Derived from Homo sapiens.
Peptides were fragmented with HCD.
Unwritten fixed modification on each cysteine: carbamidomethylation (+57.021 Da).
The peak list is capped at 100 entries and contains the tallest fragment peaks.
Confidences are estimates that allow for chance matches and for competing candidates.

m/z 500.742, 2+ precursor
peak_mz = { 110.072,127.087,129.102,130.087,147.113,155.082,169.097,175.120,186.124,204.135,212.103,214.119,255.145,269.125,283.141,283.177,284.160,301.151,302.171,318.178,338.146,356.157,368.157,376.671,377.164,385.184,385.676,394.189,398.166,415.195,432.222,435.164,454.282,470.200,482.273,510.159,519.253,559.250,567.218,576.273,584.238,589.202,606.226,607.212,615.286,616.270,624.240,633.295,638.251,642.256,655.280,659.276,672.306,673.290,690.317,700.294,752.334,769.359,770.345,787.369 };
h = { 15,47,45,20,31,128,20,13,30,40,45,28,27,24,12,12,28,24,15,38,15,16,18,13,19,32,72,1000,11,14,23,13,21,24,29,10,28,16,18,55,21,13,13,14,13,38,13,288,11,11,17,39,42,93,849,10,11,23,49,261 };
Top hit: GGVPGGGSNNGK
Assignment confidence: 99%
PTMs: none
Elemental formula: C39H65N15O16
Monoisotopic mass: 999.4734 Da
Matched intensity: 88%
Source protein: PDZ and LIM domain protein 7 (PDLIM7, Q9NR12)
Residues: 267-278
Organism: Homo sapiens
Precursor neutral mass: 999.469 Da
Order not fixed by the main ion series: G1-V3
Annotated peaks: [(127.087, "PG-CO internal"), (129.102, "y1-H2O"), (130.087, "y1-NH3"), (147.113, "y1"), (155.082, "PG internal"), (186.124, "a3"), (204.135, "y2"), (212.103, "PGG internal"), (214.119, "b3"), (269.125, "PGGG internal"), (301.151, "y3-NH3"), (318.178, "y3"), (356.157, "PGGGS internal"), (385.184, "y9-H2O++"), (385.676, "y9-NH3++"), (394.189, "y9++"), (415.195, "y4-NH3"), (432.222, "y4"), (470.200, "PGGGSN internal"), (519.253, "y5"), (559.250, "y6-NH3"), (576.273, "y6"), (615.286, "y7-H2O"), (616.270, "y7-NH3"), (633.295, "y7"), (672.306, "y8-H2O"), (673.290, "y8-NH3"), (690.317, "y8"), (769.359, "y9-H2O"), (770.345, "y9-NH3"), (787.369, "y9")]